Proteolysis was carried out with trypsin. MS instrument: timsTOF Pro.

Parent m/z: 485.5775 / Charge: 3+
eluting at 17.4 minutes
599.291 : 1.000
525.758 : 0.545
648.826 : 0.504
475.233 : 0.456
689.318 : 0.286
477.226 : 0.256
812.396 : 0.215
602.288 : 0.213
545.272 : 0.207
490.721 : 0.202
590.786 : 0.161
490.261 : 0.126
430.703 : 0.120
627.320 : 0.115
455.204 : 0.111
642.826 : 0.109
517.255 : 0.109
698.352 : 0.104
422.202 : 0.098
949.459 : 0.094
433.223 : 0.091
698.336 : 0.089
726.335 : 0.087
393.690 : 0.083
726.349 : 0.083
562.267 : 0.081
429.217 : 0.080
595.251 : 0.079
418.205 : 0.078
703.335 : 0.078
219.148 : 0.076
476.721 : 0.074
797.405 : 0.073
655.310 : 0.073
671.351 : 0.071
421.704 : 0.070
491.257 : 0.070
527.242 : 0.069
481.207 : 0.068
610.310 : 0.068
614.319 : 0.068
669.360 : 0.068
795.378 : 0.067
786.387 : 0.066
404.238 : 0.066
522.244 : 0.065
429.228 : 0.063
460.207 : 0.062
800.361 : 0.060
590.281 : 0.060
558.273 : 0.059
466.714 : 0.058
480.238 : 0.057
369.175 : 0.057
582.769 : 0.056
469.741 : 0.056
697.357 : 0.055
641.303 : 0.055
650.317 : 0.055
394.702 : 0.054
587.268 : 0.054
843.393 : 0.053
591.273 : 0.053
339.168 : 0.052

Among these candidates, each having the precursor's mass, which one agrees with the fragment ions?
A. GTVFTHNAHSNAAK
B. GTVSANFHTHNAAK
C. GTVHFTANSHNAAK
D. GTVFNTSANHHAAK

GTVFTHNAHSNAAK, candidate A. A count of matched b and y ions gives 9 for A, 2 for B, 4 for C and 4 for D.

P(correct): 99%
Marked peaks:
m/z 460.207: internal HNAH
m/z 475.233: y9++
m/z 490.261: y5
m/z 525.758: y10++
m/z 590.281: y11-H2O++
m/z 599.291: y11++
m/z 627.320: y6
m/z 648.826: y12++
m/z 698.352: y7
m/z 795.378: y8-NH3
m/z 812.396: y8
m/z 949.459: y9